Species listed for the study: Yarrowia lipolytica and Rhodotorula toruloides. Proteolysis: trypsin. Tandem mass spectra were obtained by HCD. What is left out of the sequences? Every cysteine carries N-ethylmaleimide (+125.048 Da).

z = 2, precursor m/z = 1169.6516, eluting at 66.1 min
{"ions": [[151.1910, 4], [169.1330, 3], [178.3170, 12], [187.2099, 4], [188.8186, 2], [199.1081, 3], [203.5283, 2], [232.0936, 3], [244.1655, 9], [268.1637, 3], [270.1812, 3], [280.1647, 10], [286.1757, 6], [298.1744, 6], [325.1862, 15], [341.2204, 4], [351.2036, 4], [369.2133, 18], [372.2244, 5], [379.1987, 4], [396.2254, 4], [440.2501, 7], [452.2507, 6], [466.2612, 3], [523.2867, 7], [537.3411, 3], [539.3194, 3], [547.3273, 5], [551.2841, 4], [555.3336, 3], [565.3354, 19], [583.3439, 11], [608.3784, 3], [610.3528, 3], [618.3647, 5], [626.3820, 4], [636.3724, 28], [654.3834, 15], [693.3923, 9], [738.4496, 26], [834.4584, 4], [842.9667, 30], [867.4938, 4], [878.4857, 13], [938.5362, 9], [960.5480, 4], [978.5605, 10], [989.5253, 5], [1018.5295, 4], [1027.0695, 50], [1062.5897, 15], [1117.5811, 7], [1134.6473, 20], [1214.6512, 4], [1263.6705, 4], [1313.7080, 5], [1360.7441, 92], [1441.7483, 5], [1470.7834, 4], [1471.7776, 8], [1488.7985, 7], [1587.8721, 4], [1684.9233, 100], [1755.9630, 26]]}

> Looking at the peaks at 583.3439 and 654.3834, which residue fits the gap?
A gap of 71.0395 fits alanine (A), residue mass 71.0371.

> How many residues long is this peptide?
It contains 23 residues.

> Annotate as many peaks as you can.
1684.9233 → y16
1360.7441 → y13
1027.0695 → y20^2
842.9667 → y16^2
636.3724 → b7-H2O
1755.9630 → y17
738.4496 → y7
1134.6473 → y11
565.3354 → b6-H2O
369.2133 → int. APTV
1062.5897 → y21^2
654.3834 → b7
325.1862 → int. PVQ
878.4857 → y17^2
583.3439 → b6
978.5605 → b10
280.1647 → int. PTV-H2O
244.1655 → y2
938.5362 → y9
1471.7776 → y14-NH3
1488.7985 → y14
286.1757 → b3
298.1744 → int. PTV
372.2244 → y3
1587.8721 → y15
551.2841 → int. PVQPE
396.2254 → int. APVQ
834.4584 → y16-NH3^2
960.5480 → b10-H2O
867.4938 → y8
626.3820 → a7
1470.7834 → y14-H2O
466.2612 → b5-H2O
199.1081 → int. PT
268.1637 → b3-H2O
270.1812 → int. AVV

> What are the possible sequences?
TIAPTVAPVQPEPVAEPAVVQPK (99%)

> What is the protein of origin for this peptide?
Uncharacterized protein (AAT19DRAFT_15437, A0A2T0A790, Rhodotorula toruloides), residues 1229 to 1251; it is shared, with other genes numbering 1.

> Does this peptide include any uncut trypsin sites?
No.

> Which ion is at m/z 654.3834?
m/z 654.3834 represents b7, namely the first 7 residues (TIAPTVA), charge 1+.

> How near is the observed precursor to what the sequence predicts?
The expected m/z is 1169.6545, making the error -2.5 ppm.